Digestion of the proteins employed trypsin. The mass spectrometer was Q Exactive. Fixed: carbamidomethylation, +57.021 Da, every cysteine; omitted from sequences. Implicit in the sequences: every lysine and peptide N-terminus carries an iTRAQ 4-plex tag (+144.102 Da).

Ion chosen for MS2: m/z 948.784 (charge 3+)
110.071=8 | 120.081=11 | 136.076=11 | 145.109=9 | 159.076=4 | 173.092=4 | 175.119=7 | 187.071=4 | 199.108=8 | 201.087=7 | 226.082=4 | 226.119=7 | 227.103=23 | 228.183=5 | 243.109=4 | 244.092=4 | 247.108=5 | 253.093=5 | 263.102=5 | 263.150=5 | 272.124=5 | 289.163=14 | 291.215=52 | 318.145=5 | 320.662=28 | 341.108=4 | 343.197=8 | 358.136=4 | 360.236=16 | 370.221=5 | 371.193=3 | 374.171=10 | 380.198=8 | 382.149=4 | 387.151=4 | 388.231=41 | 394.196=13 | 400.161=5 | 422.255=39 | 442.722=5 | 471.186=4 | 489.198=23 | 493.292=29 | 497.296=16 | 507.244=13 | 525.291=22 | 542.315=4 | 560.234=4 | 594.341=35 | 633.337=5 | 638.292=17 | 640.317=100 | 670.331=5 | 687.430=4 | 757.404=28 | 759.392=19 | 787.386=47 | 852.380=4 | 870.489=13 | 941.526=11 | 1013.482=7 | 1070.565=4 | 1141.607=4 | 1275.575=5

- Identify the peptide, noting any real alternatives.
  GSVHDFPEFDANQDAEALYTAMK
Reliability: 99%

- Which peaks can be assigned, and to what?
  110.071 (H immonium); 120.081 (F immonium); 136.076 (Y immonium); 145.109 (whole tag); 159.076 (int DA-CO); 173.092 (int TA); 187.071 (int DA); 199.108 (int PE-CO); 201.087 (int AE); 227.103 (int PE); 243.109 (int NQ); 244.092 (int QD); 253.093 (int HD); 263.102 (int DF); 263.150 (b4++); 272.124 (int AEA); 289.163 (b2); 291.215 (y1); 320.662 (b5++); 358.136 (int NQD); 360.236 (a3); 370.221 (b3-H2O); 374.171 (int FPE); 387.151 (int DAEA); 388.231 (b3); 394.196 (b6++); 400.161 (int HDF); 422.255 (y2); 442.722 (b7++); 489.198 (int DFPE); 493.292 (y3); 497.296 (a4); 507.244 (b8++); 525.291 (b4); 560.234 (int PEFDA); 594.341 (y4); 638.292 (b10++); 640.317 (b5); 757.404 (y5); 759.392 (a6); 787.386 (b6); 852.380 (b14++); 870.489 (y6); 941.526 (y7); 1013.482 (b8); 1070.565 (y8); 1141.607 (y9); 1275.575 (b10)

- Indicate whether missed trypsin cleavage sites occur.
  None were missed.

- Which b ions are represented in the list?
  b2, b3, b4, b5, b6, b7, b8, b10 and b14.